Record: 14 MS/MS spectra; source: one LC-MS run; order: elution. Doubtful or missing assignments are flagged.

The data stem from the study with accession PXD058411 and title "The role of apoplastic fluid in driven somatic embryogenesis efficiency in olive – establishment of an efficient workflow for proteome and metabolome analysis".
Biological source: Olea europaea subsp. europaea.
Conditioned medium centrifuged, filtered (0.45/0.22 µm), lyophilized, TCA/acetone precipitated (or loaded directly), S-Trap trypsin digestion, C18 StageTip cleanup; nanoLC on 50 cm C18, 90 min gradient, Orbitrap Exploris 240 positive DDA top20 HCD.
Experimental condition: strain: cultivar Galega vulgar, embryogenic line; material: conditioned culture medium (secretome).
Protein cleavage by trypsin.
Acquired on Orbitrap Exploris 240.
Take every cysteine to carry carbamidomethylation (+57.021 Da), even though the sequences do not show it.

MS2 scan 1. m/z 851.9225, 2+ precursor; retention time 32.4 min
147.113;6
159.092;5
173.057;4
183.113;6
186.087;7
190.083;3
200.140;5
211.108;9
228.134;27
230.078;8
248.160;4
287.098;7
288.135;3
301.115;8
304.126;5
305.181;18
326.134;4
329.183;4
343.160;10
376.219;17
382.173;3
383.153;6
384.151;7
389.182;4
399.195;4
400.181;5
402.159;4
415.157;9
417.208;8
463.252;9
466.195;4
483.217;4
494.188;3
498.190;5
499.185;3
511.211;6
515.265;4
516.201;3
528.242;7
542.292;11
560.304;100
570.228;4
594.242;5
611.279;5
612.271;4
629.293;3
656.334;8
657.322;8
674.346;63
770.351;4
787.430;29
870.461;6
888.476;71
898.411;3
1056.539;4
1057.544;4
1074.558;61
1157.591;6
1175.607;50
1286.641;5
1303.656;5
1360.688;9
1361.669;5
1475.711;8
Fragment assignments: 147.113 = y1 +K; 248.160 = y2 +T; 305.181 = y3 +G; 376.219 = y4 +A; 463.252 = y5 +S; 560.304 = y6 +P; 674.346 = y7 +N; 787.430 = y8 +I; 888.476 = y9 +T; 1074.558 = y10 +W; 1175.607 = y11 +T; 1303.656 = y12 +Q; 1360.688 = y13 +G; 1475.711 = y14 +N(+0.98); 228.134 = b2 +LN; 343.160 = b3 +N(+0.98); 400.181 = b4 +G; 528.242 = b5 +Q; 629.293 = b6 +T; 542.292 = y6-H2O; 656.334 = y7-H2O; 657.322 = y7-NH3; 870.461 = y9-H2O; 1056.539 = y10-H2O; 1157.591 = y11-H2O; 1286.641 = y12-NH3; 211.108 = b2-NH3; 326.134 = b3-NH3; 382.173 = b4-H2O; 383.153 = b4-NH3; 511.211 = b5-NH3; 611.279 = b6-H2O; 898.411 = b8-H2O; 200.140 = a2; 173.057 = N(+0.98)G internal; 186.087 = GQ internal; 230.078 = NN(+0.98) internal; 287.098 = NN(+0.98)G internal; 288.135 = TW internal; 301.115 = N(+0.98)GQ internal; 329.183 = TIN internal; 389.182 = TWT internal; 402.159 = N(+0.98)GQT internal; 415.157 = NN(+0.98)GQ internal; 159.092 = immonium W; 1057.544 = y10-H2O iso1
Best match: LNN(+0.98)GQTWTINPSAGTK
Probability: 99%

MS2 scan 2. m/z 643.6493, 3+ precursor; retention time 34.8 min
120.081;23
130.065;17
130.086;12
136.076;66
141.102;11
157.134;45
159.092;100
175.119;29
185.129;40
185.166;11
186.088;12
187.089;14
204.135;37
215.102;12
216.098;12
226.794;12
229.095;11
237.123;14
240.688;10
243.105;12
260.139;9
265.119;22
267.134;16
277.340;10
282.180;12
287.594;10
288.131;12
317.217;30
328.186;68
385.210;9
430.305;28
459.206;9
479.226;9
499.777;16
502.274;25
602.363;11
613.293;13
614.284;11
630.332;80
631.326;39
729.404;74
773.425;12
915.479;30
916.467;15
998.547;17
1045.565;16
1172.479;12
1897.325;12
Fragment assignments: 175.119 = y1 +R; 502.274 = y4 +NNV; 630.332 = y5 +Q; 729.404 = y6 +V; 915.479 = y7 +W; 185.129 = b2 +LA; 613.293 = b6; 157.134 = a2; 159.092 = immonium W
Best match: LAANQDNANTWVQNNVR as its M+1 isotope
Probability: 55%
Alternative assignments: LAANQDNAN(+0.98)TWVQNNVR, probability 15%; LAANQDN(+0.98)ANTWVQNNVR, probability 15%; LAAN(+0.98)QDNANTWVQNNVR, probability 5%
The 1 Da shift has two readings: isotope or deamidation.

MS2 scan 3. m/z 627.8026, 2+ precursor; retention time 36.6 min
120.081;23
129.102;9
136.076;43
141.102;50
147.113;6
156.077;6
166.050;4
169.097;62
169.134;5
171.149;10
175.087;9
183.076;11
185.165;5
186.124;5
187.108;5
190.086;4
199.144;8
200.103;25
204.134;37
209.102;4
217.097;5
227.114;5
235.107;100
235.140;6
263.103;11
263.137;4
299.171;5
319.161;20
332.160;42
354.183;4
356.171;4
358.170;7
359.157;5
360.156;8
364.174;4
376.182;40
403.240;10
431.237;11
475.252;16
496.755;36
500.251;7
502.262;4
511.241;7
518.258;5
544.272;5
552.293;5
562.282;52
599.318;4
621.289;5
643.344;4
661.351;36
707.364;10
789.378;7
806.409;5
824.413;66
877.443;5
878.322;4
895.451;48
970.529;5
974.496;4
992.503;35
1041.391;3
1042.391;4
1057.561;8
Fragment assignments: 147.113 = y1 +K; 204.134 = y2 +G; 319.161 = y3 +N(+0.98); 376.182 = y4 +G; 475.252 = y5 +V; 562.282 = y6 +S; 661.351 = y7 +V; 824.413 = y8 +Y; 895.451 = y9 +A; 992.503 = y10 +P; 496.755 = y10 2+; 263.103 = b2 +DF; 360.156 = b3 +P; 129.102 = y1-H2O; 186.124 = y2-H2O; 187.108 = y2-NH3; 358.170 = y4-H2O; 359.157 = y4-NH3; 544.272 = y6-H2O; 643.344 = y7-H2O; 806.409 = y8-H2O; 877.443 = y9-H2O; 974.496 = y10-H2O; 235.107 = a2; 332.160 = a3; 141.102 = PA-CO internal; 169.097 = PA internal; 263.137 = YV internal; 518.258 = PAYVS internal; 120.081 = immonium F; 136.076 = immonium Y
Best match: DFPAYVSVGN(+0.98)GK
Probability: 99%

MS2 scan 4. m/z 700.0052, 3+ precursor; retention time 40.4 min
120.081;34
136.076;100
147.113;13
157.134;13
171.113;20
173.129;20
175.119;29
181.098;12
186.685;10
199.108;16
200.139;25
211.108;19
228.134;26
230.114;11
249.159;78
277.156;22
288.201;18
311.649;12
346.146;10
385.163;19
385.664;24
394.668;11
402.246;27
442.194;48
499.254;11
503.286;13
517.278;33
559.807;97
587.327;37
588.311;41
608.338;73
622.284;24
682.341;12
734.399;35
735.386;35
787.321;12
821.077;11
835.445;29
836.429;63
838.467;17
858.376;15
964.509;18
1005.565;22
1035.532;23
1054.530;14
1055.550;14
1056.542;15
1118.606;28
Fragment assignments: 175.119 = y1 +R; 288.201 = y2 +L; 402.246 = y3 +N; 517.278 = y4 +N(+0.98); 588.311 = y5 +A; 735.386 = y6 +F; 836.429 = y7 +T; 1035.532 = y9 +AQ; 277.156 = b2 +LY; 249.159 = a2; 346.146 = PTM(+15.99) internal; 442.194 = PTQD internal; 120.081 = immonium F; 136.076 = immonium Y
Best match: LYPTQDPTM(+15.99)AQTFAN(+0.98)NLR
Probability: 80%
Alternative assignments: LYPTQDPTM(+15.99)AQTFANN(+0.98)LR, probability 10%
The fragments leave the site open.

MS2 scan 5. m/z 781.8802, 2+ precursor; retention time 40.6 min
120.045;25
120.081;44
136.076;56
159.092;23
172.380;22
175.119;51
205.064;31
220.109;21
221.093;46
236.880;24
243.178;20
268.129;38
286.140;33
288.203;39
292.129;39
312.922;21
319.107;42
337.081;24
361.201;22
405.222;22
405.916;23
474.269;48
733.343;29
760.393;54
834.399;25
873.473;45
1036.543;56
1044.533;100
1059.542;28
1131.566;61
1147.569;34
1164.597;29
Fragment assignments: 175.119 = y1 +R; 288.203 = y2 +I; 474.269 = y4 +GE; 733.343 = y7 +GSN(+0.98); 834.399 = y8 +T; 1044.533 = y10 +PL; 1131.566 = y11 +S; 205.064 = b2 +M(+15.99)G; 319.107 = b3 +N
Best match: M(+15.99)GNISPLTGSN(+0.98)GEIR
Probability: 98%

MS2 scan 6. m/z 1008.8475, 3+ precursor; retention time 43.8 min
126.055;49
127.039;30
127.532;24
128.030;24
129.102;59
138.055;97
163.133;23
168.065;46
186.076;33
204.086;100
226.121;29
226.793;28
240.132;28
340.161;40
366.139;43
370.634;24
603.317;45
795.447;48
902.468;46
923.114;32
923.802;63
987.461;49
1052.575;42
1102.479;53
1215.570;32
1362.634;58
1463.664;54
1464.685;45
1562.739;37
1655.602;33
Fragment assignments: 987.461 = y9; 1102.479 = y10 +D; 1215.570 = y11 +I; 1362.634 = y12 +F; 1463.664 = y13 +T; 1562.739 = y14 +V; 1052.575 = b10; 129.102 = y1-H2O; 603.317 = y6-H2O; 240.132 = b2-H2O; 340.161 = PQN internal
Best match: EKPPGM(+15.99)IGILPQNAVTFIDNHDTGSTQK
Probability: 55%
Alternative assignments: EKPP(+15.99)GMIGILPQNAVTFIDNHDTGSTQK, probability 35%
The fragments leave the site open.

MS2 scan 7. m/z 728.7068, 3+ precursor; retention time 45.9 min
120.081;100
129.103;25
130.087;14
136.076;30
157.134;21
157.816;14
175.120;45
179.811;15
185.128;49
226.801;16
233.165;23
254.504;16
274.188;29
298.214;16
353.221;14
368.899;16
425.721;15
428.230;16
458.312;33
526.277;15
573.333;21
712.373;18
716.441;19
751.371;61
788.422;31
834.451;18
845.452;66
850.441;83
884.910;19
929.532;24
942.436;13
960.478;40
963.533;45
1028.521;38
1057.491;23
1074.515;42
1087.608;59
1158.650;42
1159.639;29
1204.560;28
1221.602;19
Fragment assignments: 175.120 = y1 +R; 274.188 = y2 +V; 458.312 = y4 +AL; 573.333 = y5 +D; 788.422 = y7 +SQ; 845.452 = y8 +G; 960.478 = y9 +N(+0.98); 1074.515 = y10 +N; 1221.602 = y11 +F; 751.371 = b7; 850.441 = b8 +V; 425.721 = b8 2+; 963.533 = b9 +L; 1057.491 = y10-NH3; 1204.560 = y11-NH3; 942.436 = y17-NH3 2+; 157.134 = AL-CO internal; 185.128 = AL internal; 120.081 = immonium F
Best match: GLLHSDQVLFNN(+0.98)GSQDALVR
Probability: 99%

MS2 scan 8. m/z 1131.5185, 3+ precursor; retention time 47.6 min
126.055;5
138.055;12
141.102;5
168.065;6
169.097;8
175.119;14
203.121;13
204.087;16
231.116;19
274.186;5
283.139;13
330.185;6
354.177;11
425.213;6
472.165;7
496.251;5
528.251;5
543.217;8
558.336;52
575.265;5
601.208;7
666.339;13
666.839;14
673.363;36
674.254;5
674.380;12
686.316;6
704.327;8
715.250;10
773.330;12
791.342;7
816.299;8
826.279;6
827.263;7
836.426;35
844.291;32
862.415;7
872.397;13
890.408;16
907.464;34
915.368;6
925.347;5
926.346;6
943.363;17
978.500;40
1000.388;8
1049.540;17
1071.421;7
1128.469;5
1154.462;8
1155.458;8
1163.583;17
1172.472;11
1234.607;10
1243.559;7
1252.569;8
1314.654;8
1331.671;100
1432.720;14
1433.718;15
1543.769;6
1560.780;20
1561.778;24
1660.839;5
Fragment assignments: 175.119 = y1 +R; 274.186 = y2 +V; 558.336 = y5 +GNL; 673.363 = y6 +N(+0.98); 836.426 = y7 +Y; 907.464 = y8 +A; 978.500 = y9 +A; 1049.540 = y10 +A; 1163.583 = y11 +N; 1234.607 = y12 +A; 1331.671 = y13 +P; 666.339 = y13 2+; 1432.720 = y14 +T; 1560.780 = y16 +GA; 231.116 = b2 +MV; 330.185 = b3 +V; 704.327 = b7; 890.408 = b8 +W; 1314.654 = y13-NH3; 528.251 = b5-H2O; 686.316 = b7-H2O; 872.397 = b8-H2O; 203.121 = a2; 862.415 = a8; 141.102 = PA-CO internal; 169.097 = PA internal; 283.139 = PAN internal; 354.177 = PANA internal; 425.213 = PANAA internal; 496.251 = PANAAA internal; 666.839 = y13 2+ iso1; 1433.718 = y14 iso1; 1561.778 = y16 iso1
Best match: MVVSETGWPSNGDENEVGATPANAAAYN(+0.98)GNLVR as its M+1 isotope
Probability: 90%

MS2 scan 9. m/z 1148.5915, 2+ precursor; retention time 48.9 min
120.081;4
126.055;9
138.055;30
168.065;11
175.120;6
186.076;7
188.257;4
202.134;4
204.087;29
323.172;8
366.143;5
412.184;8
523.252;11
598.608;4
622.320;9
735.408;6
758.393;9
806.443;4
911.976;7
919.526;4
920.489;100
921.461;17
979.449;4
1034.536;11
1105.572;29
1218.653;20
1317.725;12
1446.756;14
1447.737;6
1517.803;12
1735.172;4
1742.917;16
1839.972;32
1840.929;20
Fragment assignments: 175.120 = y1 +R; 758.393 = y6; 921.461 = y7 +Y; 1034.536 = y8 +L; 1105.572 = y9 +A; 1218.653 = y10 +I; 1317.725 = y11 +V; 1446.756 = y12 +E; 1517.803 = y13 +A; 1742.917 = y15 +PQ; 1839.972 = y16 +P; 920.489 = y16 2+; 979.449 = b10; 911.976 = y16-NH3 2+; 323.172 = PPQ internal; 523.252 = PPQAE internal; 622.320 = PPQAEV internal
Best match: N(+0.98)GNGLPPQAEVIALYNQNNIR
Probability: 45%
Alternative assignments: NGN(+0.98)GLPPQAEVIALYNQNNIR, probability 45%

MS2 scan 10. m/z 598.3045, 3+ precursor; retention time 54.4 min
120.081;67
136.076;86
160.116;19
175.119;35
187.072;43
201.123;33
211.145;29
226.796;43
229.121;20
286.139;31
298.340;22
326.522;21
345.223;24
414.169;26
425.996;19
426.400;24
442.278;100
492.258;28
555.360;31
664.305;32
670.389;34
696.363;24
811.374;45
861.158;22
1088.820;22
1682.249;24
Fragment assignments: 175.119 = y1 +R; 345.223 = y3 +LG; 442.278 = y4 +P; 555.360 = y5 +I; 670.389 = y6 +D; 187.072 = b2 +DA; 286.139 = b3 +V; 201.123 = LS internal; 211.145 = IP internal; 229.121 = DI internal; 120.081 = immonium F; 136.076 = immonium Y
Best match: DAVFLSGGPDYDIPLGR as its M+1 isotope
Probability: 90%

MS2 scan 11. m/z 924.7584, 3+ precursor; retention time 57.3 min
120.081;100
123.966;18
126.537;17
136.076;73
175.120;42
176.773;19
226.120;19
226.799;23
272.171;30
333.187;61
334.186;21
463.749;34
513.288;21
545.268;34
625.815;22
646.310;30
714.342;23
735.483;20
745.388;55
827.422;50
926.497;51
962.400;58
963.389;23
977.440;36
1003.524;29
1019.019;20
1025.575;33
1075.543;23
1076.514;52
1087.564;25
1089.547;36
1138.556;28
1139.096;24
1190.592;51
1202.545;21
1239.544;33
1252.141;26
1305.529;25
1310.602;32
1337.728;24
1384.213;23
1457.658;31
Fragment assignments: 175.120 = y1 +R; 272.171 = y2 +P; 962.400 = y8; 1305.529 = y11 +DDI; 714.342 = b7; 827.422 = b8 +I; 926.497 = b9 +V; 463.749 = b9 2+; 1025.575 = b10 +V; 513.288 = b10 2+; 120.081 = immonium F; 136.076 = immonium Y
Best match: GGLKDENIVVFMYDDIADNEM(+15.99)NPR as its M+1 isotope
Probability: 90%

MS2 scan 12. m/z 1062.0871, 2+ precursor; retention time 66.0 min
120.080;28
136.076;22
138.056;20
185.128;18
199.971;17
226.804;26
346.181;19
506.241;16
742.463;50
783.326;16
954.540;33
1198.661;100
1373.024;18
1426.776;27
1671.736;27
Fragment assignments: 346.181 = y3 +NGR; 742.463 = y7; 954.540 = y9 +PD; 1198.661 = y11 +PF; 1426.776 = y13 +N(+0.98)L; 185.128 = b2 +AI; 120.080 = immonium F
Best match: AILDNGLN(+0.98)LPFPDGLLINGR
Probability: 40%
Alternative assignments: AILDNGLNLPFPDGLLINGR as its M+1 isotope, probability 35%; AILDN(+0.98)GLNLPFPDGLLINGR, probability 10%
The 1 Da shift has two readings: isotope or deamidation.

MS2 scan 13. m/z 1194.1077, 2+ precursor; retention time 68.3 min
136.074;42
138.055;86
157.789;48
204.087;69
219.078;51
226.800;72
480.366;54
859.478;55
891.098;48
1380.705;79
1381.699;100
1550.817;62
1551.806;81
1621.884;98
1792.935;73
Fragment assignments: 859.478 = y7; 1380.705 = y11; 1550.817 = y13 +GL; 219.078 = b2 +AM(+15.99); 136.074 = immonium Y; 1381.699 = y11 iso1
Best match: AM(+15.99)YNVGLAGLTFWSPNVNIFR as its M+1 isotope
Probability: 60%

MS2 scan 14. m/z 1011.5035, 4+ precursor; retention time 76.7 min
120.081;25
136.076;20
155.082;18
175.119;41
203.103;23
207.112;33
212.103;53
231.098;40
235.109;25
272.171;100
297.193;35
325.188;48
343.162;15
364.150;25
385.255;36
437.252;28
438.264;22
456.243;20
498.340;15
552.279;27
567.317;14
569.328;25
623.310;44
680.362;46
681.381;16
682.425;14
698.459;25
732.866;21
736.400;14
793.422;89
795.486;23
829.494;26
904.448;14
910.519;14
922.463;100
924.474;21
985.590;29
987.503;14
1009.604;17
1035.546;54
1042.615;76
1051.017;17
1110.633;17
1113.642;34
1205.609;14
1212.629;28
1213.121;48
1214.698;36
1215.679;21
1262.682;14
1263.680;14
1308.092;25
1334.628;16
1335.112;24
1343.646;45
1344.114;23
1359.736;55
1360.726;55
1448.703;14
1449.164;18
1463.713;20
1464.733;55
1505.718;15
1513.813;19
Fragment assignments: 175.119 = y1 +R; 437.252 = y3 +YV; 552.279 = y4 +D; 623.310 = y5 +A; 736.400 = y6 +I; 793.422 = y7 +G; 922.463 = y8 +E; 1035.546 = y9 +I; 1262.682 = y12 +GGL; 1359.736 = y13 +P; 680.362 = y13 2+; 231.098 = b2 +TE; 904.448 = y8-H2O; 1505.718 = y27-H2O 2+; 203.103 = a2; 212.103 = PGG internal; 325.188 = PGGL internal; 567.317 = PGGLIE internal; 136.076 = immonium Y; 1263.680 = y12 iso1
Best match: TEITGVLYHEM(+15.99)THIWQWNGNGQAPGGLIEGIADYVR as its M+1 isotope
Probability: 30%
Alternative assignments: TEITGVLYHEMTHIW(+15.99)QWNGNGQAPGGLIEGIADYVR as its M+1 isotope, probability 15%; TEITGVLYHEMTHIWQW(+15.99)NGNGQAPGGLIEGIADYVR as its M+1 isotope, probability 10%; TEITGVLYHEM(+15.99)THIWQWNGN(+0.98)GQAPGGLIEGIADYVR, probability 10%